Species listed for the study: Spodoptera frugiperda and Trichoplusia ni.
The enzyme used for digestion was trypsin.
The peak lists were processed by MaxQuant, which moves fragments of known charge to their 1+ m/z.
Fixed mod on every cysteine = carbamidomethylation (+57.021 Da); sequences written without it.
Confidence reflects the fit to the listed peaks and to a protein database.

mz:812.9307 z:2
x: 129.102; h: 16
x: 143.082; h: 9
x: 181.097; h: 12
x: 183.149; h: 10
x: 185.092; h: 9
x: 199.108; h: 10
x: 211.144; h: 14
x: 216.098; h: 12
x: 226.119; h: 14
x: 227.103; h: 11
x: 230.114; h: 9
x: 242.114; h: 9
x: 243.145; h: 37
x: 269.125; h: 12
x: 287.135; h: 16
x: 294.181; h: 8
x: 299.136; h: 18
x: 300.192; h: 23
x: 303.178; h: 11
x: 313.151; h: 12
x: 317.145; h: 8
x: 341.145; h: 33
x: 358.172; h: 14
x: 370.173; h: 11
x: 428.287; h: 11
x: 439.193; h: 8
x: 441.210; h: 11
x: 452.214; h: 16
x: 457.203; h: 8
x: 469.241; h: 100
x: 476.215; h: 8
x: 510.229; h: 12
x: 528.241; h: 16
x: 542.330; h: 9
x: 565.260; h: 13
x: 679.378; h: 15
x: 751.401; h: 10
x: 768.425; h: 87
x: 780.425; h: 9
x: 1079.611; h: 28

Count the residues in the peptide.
17 residues in total.

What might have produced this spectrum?
AASGATSPTIPENKPLA (confident)

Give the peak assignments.
143.082 [b2]; 216.098 [int(ASG)]; 230.114 [b3]; 269.125 [b4-H2O]; 287.135 [b4]; 300.192 [y3]; 317.145 [int(SGAT)]; 341.145 [int(PEN)]; 358.172 [b5]; 428.287 [y4]; 441.210 [b6-H2O]; 469.241 [int(PENK)]; 528.241 [b7-H2O]; 542.330 [y5]; 679.378 [int(PENKPL)]; 751.401 [y7-NH3]; 768.425 [y7]; 1079.611 [y10]